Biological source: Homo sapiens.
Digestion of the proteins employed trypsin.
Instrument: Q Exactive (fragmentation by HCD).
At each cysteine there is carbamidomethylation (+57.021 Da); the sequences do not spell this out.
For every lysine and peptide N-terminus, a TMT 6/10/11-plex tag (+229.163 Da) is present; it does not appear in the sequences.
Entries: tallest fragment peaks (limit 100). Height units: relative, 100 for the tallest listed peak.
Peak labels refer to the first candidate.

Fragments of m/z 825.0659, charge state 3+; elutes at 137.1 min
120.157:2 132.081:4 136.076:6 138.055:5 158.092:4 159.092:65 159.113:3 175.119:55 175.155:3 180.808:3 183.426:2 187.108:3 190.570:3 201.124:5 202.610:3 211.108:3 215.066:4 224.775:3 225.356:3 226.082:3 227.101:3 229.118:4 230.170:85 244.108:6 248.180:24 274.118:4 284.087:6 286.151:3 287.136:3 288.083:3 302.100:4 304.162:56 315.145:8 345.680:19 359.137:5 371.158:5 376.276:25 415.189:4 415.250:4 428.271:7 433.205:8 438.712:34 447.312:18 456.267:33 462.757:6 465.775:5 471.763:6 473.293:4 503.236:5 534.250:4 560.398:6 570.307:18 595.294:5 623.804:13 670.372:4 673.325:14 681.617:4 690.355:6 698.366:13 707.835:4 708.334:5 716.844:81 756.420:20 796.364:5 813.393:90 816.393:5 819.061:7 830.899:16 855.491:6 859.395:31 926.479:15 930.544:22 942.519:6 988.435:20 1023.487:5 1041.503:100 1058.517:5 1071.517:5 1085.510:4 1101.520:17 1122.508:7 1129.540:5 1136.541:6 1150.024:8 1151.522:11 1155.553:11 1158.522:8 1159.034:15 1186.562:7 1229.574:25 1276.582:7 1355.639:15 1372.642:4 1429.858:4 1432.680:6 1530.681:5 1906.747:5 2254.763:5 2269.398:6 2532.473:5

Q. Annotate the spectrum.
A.
175.119 y1
304.162 y2
433.205 y3
690.355 y5
345.680 y5^2+
438.712 y7^2+
503.236 y8^2+
595.294 y10^2+
623.804 y11^2+
1432.680 y12
716.844 y12^2+
830.899 y14^2+
456.267 b2
570.307 b3
698.366 b4
813.393 b5
926.479 b6
1041.503 b7
1355.639 b10
1085.510 b17^2+
158.092 y1-NH3
286.151 y2-H2O
287.136 y2-NH3
415.189 y3-H2O
673.325 y5-NH3
859.395 y7-NH3
988.435 y8-NH3
1101.520 y9-NH3
1229.574 y11-NH3
707.835 y12-H2O^2+
708.334 y12-NH3^2+
1530.681 y13-NH3
796.364 b5-NH3
1023.487 b7-H2O
428.271 a2
670.372 a4
819.061 prec-H2O^3+
201.124 internal-DI-CO
229.118 internal-DI
244.108 internal-WG
315.145 internal-WGA
359.137 internal-DWG
159.092 Imm-W
230.170 cleaved tag

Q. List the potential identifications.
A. PENQDIDWGALEGETREER, 0.99

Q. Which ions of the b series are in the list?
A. b2, b3, b4, b5, b6, b7, b10 and b17.

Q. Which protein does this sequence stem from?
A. Plastin-2 (LCP1, P13796), residues 380 to 398.

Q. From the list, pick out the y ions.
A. y1, y2, y3, y5, y7, y8, y10, y11, y12 and y14.